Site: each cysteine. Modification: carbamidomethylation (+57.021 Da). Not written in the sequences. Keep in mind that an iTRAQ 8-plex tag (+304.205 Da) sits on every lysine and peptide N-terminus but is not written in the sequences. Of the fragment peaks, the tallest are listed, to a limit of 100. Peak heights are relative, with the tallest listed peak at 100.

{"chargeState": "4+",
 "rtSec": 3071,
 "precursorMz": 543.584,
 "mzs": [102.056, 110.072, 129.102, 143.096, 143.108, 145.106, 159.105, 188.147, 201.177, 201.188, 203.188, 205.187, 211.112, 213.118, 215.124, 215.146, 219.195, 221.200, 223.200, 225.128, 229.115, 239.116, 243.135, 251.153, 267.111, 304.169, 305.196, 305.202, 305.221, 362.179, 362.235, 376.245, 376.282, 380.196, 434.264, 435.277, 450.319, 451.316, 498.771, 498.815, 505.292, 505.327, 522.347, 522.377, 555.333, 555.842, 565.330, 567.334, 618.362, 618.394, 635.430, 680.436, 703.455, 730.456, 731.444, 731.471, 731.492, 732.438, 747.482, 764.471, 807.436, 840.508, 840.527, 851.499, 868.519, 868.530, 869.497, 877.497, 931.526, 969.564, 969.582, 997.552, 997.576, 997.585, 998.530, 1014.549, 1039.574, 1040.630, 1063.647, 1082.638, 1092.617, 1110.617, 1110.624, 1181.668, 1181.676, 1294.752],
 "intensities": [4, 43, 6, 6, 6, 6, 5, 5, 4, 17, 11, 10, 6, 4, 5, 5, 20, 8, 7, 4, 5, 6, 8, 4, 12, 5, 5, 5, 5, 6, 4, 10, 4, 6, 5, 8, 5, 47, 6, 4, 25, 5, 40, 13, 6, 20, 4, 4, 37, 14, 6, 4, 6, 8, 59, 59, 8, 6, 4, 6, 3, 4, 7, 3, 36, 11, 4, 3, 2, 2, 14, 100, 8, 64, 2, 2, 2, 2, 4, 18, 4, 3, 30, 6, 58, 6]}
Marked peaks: 110.072 = immonium H; 376.245 = b1; 451.316 = y1; 505.292 = b2; 505.327 = y2-NH3; 522.347 = y2; 618.362 = b3; 618.394 = y3-NH3; 635.430 = y3; 703.455 = a4; 731.471 = b4; 764.471 = y4; 868.519 = b5; 997.552 = b6; 1082.638 = a7; 1092.617 = b7-H2O; 1110.624 = b7; 1181.676 = b8; 1294.752 = b9
Rank 1: AEILHEIAILELAK
Estimated confidence: firm, 99%
Molecular formula: C86[13C]14H171N23[15N]2O27
Cleavages seen: 13 of 13
Source protein: Protein kinase domain-containing protein (STK17B, A0ABI7YGI5)
Residues: 75-88
Organism: Felis catus
Measured neutral mass: 2170.307 Da

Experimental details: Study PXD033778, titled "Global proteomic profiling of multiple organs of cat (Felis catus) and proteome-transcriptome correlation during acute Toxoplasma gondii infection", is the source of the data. Species: Felis catus. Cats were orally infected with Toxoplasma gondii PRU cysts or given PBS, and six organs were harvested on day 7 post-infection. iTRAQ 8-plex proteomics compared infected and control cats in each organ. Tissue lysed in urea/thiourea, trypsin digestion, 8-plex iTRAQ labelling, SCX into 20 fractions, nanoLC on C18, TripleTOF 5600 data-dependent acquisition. Protease: trypsin. Data acquired on TripleTOF 5600.